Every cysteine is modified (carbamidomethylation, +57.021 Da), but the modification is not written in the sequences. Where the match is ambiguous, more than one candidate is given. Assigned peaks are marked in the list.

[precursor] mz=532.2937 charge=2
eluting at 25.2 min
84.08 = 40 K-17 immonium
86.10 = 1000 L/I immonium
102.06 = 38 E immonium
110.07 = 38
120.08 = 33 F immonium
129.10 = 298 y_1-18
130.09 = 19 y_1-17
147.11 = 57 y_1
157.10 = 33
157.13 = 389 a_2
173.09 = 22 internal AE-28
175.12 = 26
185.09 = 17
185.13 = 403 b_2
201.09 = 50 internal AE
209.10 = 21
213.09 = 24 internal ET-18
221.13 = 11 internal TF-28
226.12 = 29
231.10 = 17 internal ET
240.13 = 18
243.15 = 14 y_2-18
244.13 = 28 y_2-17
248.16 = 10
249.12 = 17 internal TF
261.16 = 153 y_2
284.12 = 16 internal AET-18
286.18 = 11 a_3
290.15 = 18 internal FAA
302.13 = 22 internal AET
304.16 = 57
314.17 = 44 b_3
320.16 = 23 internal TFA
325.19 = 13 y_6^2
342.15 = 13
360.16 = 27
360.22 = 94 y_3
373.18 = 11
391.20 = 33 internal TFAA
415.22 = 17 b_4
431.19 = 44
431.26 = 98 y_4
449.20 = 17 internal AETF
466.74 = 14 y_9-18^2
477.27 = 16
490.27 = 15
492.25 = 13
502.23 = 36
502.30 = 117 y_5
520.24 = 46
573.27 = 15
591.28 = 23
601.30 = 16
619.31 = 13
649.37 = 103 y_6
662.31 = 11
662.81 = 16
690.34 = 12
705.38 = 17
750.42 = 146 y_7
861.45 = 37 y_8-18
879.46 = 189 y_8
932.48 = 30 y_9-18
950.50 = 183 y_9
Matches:
1) IAETFAAVNK, 99%
Modifications: none
Elemental formula: C48H78N12O15
Calculated mass: 1062.5710 Da
Matched intensity: 87%
Source protein: Aminotransferase (GPY51_22865, A0A6L9JV36)
Species: Photorhabdus laumondii
Observed mass: 1062.573 Da
Residues whose order the peaks leave open: none

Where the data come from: The sample was sourced from Photorhabdus laumondii. For digestion, trypsin was used. The mass spectrometer was Q Exactive.